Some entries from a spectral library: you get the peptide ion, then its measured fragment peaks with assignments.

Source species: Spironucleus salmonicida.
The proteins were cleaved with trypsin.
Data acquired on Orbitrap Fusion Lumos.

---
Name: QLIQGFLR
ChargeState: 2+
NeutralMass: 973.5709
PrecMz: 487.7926
Mz: [122.081,127.075,133.085,175.118,196.144,209.115,214.154,215.091,239.115,242.149,301.673,353.155,460.216,470.273,478.784,492.290,494.195,494.254,620.348,733.433,882.384,883.517,968.634,968.874]
h: [81,18,69,22,51,13,17,14,13,15,18,21,21,23,100,60,18,17,100,99,19,19,21,38]
label: [null,null,null,"y1",null,null,"a2",null,null,"b2",null,null,null,null,"precursor-18(2+)","y4",null,null,"y5","y6",null,null,null,null]
Certainty: 0.99